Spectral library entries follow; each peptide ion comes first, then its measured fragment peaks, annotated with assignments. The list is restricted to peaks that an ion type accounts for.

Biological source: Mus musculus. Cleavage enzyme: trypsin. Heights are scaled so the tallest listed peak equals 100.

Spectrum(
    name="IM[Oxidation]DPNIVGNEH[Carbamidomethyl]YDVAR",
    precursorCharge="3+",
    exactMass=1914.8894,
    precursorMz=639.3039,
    msms=[(110.072,46,"imm H"),(136.076,50,"imm Y"),(175.119,92,"y1+"),(197.129,33,"b2-CH4SO+"),(261.126,37,"b2+"),(312.154,27,"b3-CH4SO+"),(325.186,45,"int. PNI"),(327.128,36,"int. DPN"),(345.224,39,"y3+"),(376.152,38,"b3+"),(440.215,25,"int. DPNI"),(559.251,49,"y9++"),(608.789,52,"y10++"),(623.313,29,"y5+"),(665.336,22,"y11++"),(722.361,18,"y12++"),(762.374,22,"y13-NH3++"),(770.875,83,"y13++"),(782.373,19,"b7-NH3+"),(817.398,32,"y6+"),(828.388,26,"y14++"),(1060.495,20,"y8+"),(1117.504,100,"y9+"),(1199.562,16,"y10-NH3+"),(1216.568,78,"y10+")]
)
Estimated probability: 0.85